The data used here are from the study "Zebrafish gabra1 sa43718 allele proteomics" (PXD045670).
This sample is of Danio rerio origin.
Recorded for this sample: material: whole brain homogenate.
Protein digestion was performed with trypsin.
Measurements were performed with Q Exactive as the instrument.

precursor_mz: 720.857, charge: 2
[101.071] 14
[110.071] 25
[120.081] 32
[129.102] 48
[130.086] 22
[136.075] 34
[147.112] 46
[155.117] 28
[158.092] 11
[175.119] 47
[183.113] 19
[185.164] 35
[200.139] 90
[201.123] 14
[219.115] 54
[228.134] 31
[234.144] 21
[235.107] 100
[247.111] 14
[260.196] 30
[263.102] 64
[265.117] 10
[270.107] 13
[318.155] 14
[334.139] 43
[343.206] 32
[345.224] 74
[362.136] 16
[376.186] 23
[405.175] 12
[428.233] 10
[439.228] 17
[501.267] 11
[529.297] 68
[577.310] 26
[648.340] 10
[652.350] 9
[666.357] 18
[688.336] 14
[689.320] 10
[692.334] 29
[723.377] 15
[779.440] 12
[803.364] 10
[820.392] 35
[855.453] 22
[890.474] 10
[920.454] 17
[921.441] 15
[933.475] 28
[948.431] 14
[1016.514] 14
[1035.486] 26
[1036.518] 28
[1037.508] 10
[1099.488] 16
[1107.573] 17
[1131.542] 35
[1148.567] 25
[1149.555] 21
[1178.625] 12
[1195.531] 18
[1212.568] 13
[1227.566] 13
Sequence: DFAAEQIHPGDLK, very high, 99%
Modified residues: none
Formula: C64H97N17O21
Monoisotopic mass: 1439.7045 Da
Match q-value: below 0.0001
Taxon: Danio rerio
Neutral mass: 1439.699 Da
Residues whose order the peaks leave open: D1-F2, E5-Q6, P9-D11
Matched peaks: 101.07 -> Imm-Q, 110.07 -> Imm-H, 120.08 -> Imm-F, 129.10 -> y(1)-H2O, 130.09 -> y(1)-NH3, 147.11 -> y(1), 235.11 -> a(2), 260.20 -> y(2), 263.10 -> b(2), 270.11 -> internal PGD, 334.14 -> b(3), 405.18 -> b(4), 529.30 -> y(5), 648.34 -> y(6)-H2O, 666.36 -> y(6), 779.44 -> y(7), 890.47 -> y(8)-NH3, 1107.57 -> y(10)
Likely also present: M[Oxidation]VDM[Oxidation]LQDSFPAR, 2+, precursor 721.33. Ions: 175.12 -> y(1), 247.11 -> b(2), 343.21 -> y(3), 362.14 -> b(3), 577.31 -> y(5), 692.33 -> y(6), 820.39 -> y(7), 933.48 -> y(8), 1195.53 -> y(10)